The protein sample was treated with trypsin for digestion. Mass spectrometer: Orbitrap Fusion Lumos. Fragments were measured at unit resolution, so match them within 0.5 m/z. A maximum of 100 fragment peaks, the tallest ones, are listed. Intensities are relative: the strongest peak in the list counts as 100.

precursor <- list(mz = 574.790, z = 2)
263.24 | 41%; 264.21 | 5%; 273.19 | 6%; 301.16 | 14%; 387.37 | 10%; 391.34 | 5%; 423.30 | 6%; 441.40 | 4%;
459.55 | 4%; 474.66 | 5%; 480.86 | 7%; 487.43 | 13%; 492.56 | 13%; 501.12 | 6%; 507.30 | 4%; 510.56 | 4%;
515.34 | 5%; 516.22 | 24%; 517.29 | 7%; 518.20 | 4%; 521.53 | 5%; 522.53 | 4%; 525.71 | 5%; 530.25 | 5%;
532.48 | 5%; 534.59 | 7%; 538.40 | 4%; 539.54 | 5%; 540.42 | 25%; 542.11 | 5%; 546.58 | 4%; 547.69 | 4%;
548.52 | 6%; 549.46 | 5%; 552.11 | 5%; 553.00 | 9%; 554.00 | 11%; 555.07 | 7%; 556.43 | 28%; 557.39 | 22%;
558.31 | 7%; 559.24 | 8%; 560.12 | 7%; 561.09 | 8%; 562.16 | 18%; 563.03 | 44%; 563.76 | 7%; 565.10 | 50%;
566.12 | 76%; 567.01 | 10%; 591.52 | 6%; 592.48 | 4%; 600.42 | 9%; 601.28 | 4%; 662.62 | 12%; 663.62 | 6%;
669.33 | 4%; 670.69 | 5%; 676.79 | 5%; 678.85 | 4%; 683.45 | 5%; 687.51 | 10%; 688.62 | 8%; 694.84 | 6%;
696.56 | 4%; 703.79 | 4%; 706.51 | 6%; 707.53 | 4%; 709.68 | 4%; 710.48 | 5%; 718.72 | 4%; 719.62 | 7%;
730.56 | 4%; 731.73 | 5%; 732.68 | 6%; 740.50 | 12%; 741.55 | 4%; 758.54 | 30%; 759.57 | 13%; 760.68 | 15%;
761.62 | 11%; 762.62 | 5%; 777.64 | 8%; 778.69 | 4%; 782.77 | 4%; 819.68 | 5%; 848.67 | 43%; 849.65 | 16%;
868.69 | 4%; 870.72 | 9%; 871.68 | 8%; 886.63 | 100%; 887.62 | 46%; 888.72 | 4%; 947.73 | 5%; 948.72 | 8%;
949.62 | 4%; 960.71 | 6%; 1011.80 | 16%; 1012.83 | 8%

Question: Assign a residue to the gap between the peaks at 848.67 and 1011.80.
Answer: The peaks are 163.13 apart, matching tyrosine (Y) with residue mass 163.06.

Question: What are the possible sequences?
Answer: HYADLSAKPF - 0.99

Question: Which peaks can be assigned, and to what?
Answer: 263.24 -> y2, 391.34 -> y3, 487.43 -> b4, 492.56 -> b9 2+, 532.48 -> y5-NH3, 566.12 -> p-H2O 2+, 600.42 -> b5, 601.28 -> b5 M+1, 662.62 -> y6, 663.62 -> y6 M+1, 687.51 -> b6, 740.50 -> b7-H2O, 741.55 -> b7-H2O M+1, 758.54 -> b7, 777.64 -> y7, 778.69 -> y7 M+1, 848.67 -> y8, 849.65 -> y8 M+1, 868.69 -> b8-H2O, 886.63 -> b8, 887.62 -> b8 M+1, 1011.80 -> y9, 1012.83 -> y9 M+1

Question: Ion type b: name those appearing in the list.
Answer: b4, b5, b6, b7, b8 and b9.

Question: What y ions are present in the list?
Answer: y2, y3, y6, y7, y8 and y9.

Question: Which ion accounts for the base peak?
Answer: You are looking at b8 at m/z 886.63, which corresponds to the first 8 residues (HYADLSAK), charge 1+.

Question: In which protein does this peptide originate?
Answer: Nucleoside diphosphate kinase (NDPK1-1, D8RHN0), residues 51 to 60; the same sequence is also encoded elsewhere (other genes: 1).